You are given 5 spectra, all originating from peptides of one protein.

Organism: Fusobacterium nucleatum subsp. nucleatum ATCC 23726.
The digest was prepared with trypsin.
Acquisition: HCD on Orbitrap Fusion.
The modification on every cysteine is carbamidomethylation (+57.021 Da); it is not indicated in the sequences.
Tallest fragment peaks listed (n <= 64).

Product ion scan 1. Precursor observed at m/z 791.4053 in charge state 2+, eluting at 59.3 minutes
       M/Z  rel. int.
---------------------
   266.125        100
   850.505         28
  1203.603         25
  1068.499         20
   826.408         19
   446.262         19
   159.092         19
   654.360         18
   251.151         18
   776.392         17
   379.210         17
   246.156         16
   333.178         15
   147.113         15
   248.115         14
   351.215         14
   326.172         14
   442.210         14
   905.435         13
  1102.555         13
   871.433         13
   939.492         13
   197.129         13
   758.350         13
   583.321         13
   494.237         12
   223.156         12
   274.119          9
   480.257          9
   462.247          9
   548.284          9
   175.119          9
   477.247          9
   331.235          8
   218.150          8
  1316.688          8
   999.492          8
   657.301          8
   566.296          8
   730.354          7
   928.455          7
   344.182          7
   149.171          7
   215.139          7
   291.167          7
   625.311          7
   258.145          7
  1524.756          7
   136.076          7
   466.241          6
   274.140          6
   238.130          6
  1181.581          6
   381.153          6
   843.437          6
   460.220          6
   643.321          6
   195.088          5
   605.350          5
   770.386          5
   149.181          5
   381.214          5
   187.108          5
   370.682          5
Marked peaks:
m/z 136.076: Y immonium
m/z 147.113: y(1)
m/z 195.088: int(GH)
m/z 197.129: int(LT-H2O)
m/z 215.139: int(LT)
m/z 223.156: int(HL-CO)
m/z 238.130: a(3)
m/z 248.115: b(3)-H2O
m/z 251.151: int(HL)
m/z 258.145: y(2)-H2O
m/z 266.125: b(3)
m/z 333.178: y(3)
m/z 351.215: a(4)
m/z 379.210: b(4)
m/z 381.153: int(GDAH)
m/z 446.262: y(4)
m/z 462.247: b(5)-H2O
m/z 480.257: b(5)
m/z 566.296: y(5)-NH3
m/z 583.321: y(5)
m/z 643.321: b(6)
m/z 654.360: y(6)
m/z 826.408: y(8)
m/z 928.455: b(9)
m/z 939.492: y(9)
m/z 999.492: b(10)
m/z 1102.555: y(10)
m/z 1203.603: y(11)
m/z 1316.688: y(12)
Ranked matches:
1. AGHLTYLGDAHIGEK (prob. 0.99)

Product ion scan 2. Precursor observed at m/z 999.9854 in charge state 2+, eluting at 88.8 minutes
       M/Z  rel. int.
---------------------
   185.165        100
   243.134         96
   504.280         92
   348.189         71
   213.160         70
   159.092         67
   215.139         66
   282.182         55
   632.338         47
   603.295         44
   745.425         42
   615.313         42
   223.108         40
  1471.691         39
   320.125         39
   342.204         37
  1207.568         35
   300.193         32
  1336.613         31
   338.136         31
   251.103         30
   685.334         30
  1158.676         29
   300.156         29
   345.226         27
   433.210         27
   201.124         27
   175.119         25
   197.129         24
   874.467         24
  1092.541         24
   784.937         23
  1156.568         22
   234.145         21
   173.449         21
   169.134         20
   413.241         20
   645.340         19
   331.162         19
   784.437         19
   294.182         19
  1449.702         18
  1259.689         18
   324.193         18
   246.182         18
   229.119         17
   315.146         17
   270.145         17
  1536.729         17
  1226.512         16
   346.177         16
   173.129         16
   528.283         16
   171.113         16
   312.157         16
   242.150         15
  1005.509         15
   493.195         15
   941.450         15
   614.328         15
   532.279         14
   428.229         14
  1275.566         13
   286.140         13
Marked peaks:
m/z 173.129: int(IS-CO)
m/z 185.165: a(2)
m/z 201.124: int(IS)
m/z 213.160: b(2)
m/z 215.139: int(LE-CO)
m/z 223.108: int(SY-CO)
m/z 234.145: y(2)
m/z 242.150: int(IQ)
m/z 243.134: int(LE)
m/z 251.103: int(SY)
m/z 282.182: b(3)-H2O
m/z 300.193: b(3)
m/z 320.125: int(SYS-H2O)
m/z 331.162: y(3)-NH3
m/z 338.136: int(SYS)
m/z 348.189: y(3)
m/z 504.280: y(5)
m/z 532.279: b(5)-H2O
m/z 614.328: y(6)-H2O
m/z 615.313: y(6)-NH3
m/z 632.338: y(6)
m/z 745.425: y(7)
m/z 874.467: y(8)
m/z 941.450: y(17)-H2O++
m/z 1005.509: y(9)
m/z 1092.541: y(10)
m/z 1207.568: y(11)
m/z 1336.613: y(12)
m/z 1449.702: y(13)
m/z 1536.729: y(14)
Ranked matches:
1. VISYSLEDSMEIQGVNSK (prob. 0.99)

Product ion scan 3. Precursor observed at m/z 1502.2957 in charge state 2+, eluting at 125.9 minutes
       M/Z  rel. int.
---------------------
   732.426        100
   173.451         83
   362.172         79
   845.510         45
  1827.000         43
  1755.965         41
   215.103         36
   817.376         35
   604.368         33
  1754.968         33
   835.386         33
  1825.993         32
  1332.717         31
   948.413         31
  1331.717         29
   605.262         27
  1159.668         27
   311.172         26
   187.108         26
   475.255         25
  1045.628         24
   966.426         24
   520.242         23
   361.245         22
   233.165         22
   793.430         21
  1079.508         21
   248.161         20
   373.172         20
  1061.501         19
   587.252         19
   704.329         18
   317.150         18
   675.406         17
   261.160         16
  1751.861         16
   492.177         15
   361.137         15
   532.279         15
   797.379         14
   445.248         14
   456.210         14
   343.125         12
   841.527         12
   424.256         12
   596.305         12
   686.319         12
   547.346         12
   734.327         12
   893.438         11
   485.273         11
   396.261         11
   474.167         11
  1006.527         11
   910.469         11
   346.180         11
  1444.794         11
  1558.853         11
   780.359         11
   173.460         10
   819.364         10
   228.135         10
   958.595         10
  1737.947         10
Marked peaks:
m/z 187.108: a(2)
m/z 215.103: b(2)
m/z 228.135: int(NI)
m/z 233.165: int(FI-CO)
m/z 248.161: y(2)
m/z 261.160: int(FI)
m/z 311.172: int(PVN)
m/z 346.180: int(TML)
m/z 361.137: int(GSDT)
m/z 361.245: y(3)
m/z 362.172: b(3)
m/z 373.172: int(IGSD)
m/z 424.256: int(PVNI)
m/z 445.248: int(TMLV)
m/z 475.255: b(4)
m/z 532.279: b(5)
m/z 547.346: y(5)
m/z 596.305: int(PVNIGD)
m/z 604.368: y(6)
m/z 675.406: y(7)
m/z 732.426: y(8)
m/z 817.376: b(8)-H2O
m/z 835.386: b(8)
m/z 845.510: y(9)
m/z 948.413: b(9)-H2O
m/z 958.595: y(10)
m/z 966.426: b(9)
m/z 1045.628: y(11)
m/z 1061.501: b(10)-H2O
m/z 1079.508: b(10)
m/z 1159.668: y(12)
m/z 1331.717: y(14)
m/z 1332.717: y(14) isotope
m/z 1444.794: y(15)
m/z 1558.853: y(16)
m/z 1737.947: y(18)-NH3
m/z 1754.968: y(18)
m/z 1755.965: y(18) isotope
m/z 1825.993: y(19)
m/z 1827.000: y(19) isotope
Ranked matches:
1. DVFIGSDTMLVAPVNIGDNSLIGAGSVITK (prob. 0.99)

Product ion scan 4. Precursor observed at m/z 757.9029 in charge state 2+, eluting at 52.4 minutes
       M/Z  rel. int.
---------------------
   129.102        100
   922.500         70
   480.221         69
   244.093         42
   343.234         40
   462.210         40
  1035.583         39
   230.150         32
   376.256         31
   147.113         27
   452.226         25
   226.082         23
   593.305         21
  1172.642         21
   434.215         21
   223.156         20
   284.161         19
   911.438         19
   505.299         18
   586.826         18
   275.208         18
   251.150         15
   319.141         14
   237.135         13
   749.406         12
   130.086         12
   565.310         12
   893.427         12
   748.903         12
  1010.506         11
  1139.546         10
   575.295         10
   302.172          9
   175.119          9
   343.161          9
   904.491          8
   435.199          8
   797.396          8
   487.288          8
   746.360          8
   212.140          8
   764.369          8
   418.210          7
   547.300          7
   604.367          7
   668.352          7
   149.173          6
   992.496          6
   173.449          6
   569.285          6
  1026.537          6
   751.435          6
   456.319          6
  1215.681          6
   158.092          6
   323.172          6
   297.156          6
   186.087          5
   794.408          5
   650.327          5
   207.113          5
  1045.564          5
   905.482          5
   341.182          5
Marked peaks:
m/z 129.102: y(1)-H2O
m/z 130.086: y(1)-NH3
m/z 147.113: y(1)
m/z 212.140: int(TK-H2O)
m/z 223.156: int(HI-CO)
m/z 226.082: b(2)-H2O
m/z 230.150: int(TK)
m/z 237.135: int(VH)
m/z 244.093: b(2)
m/z 251.150: int(HI)
m/z 275.208: y(2)
m/z 319.141: int(GNF)
m/z 343.161: b(3)
m/z 376.256: y(3)
m/z 418.210: int(GNFV)
m/z 452.226: a(4)
m/z 462.210: b(4)-H2O
m/z 480.221: b(4)
m/z 487.288: y(4)-H2O
m/z 505.299: y(4)
m/z 565.310: a(5)
m/z 575.295: b(5)-H2O
m/z 586.826: y(10)++
m/z 593.305: b(5)
m/z 604.367: y(5)
m/z 650.327: b(6)
m/z 746.360: b(7)-H2O
m/z 748.903: parent-H2O++
m/z 749.406: parent-H2O++ isotope
m/z 751.435: y(6)
m/z 764.369: b(7)
m/z 893.427: b(8)-H2O
m/z 904.491: y(8)-H2O
m/z 905.482: y(8)-NH3
m/z 911.438: b(8)
m/z 922.500: y(8)
m/z 992.496: b(9)-H2O
m/z 1010.506: b(9)
m/z 1035.583: y(9)
m/z 1139.546: b(10)
m/z 1172.642: y(10)
Ranked matches:
1. ENVHIGNFVETKK (prob. 0.99)

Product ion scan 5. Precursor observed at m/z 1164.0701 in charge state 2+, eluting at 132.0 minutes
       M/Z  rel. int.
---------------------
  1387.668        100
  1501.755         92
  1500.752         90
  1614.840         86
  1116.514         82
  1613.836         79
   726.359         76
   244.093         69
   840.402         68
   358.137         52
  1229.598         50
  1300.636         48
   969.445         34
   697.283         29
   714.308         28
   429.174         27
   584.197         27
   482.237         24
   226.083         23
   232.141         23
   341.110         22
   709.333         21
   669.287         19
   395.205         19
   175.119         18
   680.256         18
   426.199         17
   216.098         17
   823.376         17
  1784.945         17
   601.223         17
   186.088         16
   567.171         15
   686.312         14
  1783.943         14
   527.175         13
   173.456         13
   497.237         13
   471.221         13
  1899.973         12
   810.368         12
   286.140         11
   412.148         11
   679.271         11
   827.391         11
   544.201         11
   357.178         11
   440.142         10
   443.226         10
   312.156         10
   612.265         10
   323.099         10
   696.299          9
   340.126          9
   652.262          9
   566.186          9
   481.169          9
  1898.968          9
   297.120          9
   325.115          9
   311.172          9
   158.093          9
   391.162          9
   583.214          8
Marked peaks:
m/z 158.093: y(1)-NH3
m/z 175.119: y(1)
m/z 186.088: int(NA)
m/z 216.098: a(2)
m/z 226.083: b(2)-H2O
m/z 232.141: y(2)
m/z 244.093: b(2)
m/z 286.140: int(DGI)
m/z 340.126: b(3)-H2O
m/z 341.110: b(3)-NH3
m/z 357.178: int(ADGI)
m/z 358.137: b(3)
m/z 391.162: int(FEN)
m/z 395.205: y(3)
m/z 412.148: b(4)-NH3
m/z 429.174: b(4)
m/z 482.237: y(4)
m/z 527.175: b(5)-NH3
m/z 544.201: b(5)
m/z 583.214: b(6)-H2O
m/z 584.197: b(6)-NH3
m/z 601.223: b(6)
m/z 686.312: a(7)
m/z 696.299: b(7)-H2O
m/z 697.283: b(7)-NH3
m/z 709.333: y(6)-NH3
m/z 714.308: b(7)
m/z 726.359: y(6)
m/z 810.368: b(8)-NH3
m/z 823.376: y(7)-NH3
m/z 827.391: b(8)
m/z 840.402: y(7)
m/z 969.445: y(8)
m/z 1116.514: y(9)
m/z 1229.598: y(10)
m/z 1300.636: y(11)
m/z 1387.668: y(12)
m/z 1500.752: y(13)
m/z 1501.755: y(13) isotope
m/z 1613.836: y(14)
m/z 1614.840: y(14) isotope
m/z 1783.943: y(16)
m/z 1784.945: y(16) isotope
m/z 1898.968: y(17)
m/z 1899.973: y(17) isotope
Ranked matches:
1. NENADGIILSAIFENPFSYGR (prob. 0.99)

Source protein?
Bifunctional protein GlmU (glmU, Q8RHM3).

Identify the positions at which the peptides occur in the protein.
NENADGIILSAIFENPFSYGR (118-138), VISYSLEDSMEIQGVNSK (208-225), ENVHIGNFVETKK (335-347), AGHLTYLGDAHIGEK (356-370), DVFIGSDTMLVAPVNIGDNSLIGAGSVITK (395-424).

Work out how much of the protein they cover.
97 out of 446 residues (22%).